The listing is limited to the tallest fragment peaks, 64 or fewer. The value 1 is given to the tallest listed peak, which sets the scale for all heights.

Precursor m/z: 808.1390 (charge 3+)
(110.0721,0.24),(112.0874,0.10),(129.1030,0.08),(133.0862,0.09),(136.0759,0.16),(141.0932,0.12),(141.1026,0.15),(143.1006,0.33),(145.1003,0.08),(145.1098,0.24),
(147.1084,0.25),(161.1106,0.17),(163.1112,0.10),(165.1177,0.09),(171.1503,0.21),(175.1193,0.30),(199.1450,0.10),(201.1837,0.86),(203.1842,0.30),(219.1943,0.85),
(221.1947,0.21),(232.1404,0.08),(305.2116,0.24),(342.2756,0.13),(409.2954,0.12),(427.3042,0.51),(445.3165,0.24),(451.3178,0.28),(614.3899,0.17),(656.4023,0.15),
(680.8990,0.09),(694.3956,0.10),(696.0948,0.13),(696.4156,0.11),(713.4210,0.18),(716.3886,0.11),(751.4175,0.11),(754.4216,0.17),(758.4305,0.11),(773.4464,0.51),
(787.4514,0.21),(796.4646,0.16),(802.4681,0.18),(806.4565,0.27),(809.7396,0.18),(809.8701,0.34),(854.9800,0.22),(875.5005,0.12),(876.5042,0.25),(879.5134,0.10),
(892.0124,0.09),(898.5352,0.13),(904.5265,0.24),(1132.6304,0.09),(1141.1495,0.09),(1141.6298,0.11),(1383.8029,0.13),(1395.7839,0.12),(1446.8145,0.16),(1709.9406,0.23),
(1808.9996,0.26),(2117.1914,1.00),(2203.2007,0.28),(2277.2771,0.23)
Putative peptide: (itraq8)-SRK(itraq8)ESYSVYVYK(itraq8) picked at isotope +1 (55%)
Observed mass: 2421.395 Da (M+1 peak)
Labelled peaks: y1 +K(itraq8) = 451.3178, y2 +Y = 614.3899, y4 +YV = 876.5042, b7 = 1446.8145, b8++ +V = 773.4464, b9++ +Y = 854.9800, y3-NH3 = 696.4156, imm. R-NH3 = 112.0874, imm. Y = 136.0759, intact tag = 305.2116

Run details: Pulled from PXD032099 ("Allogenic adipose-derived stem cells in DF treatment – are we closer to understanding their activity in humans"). Sample from Homo sapiens. Sample conditions: material: wound scraping; clinical group: neuropathic diabetic foot ulcer. Enzymatic digestion was performed using trypsin. The mass spectrometer used for acquisition was Q Exactive. These are deconvoluted peaks, so an ion of higher charge, the precursor included, can appear at its 1+ m/z.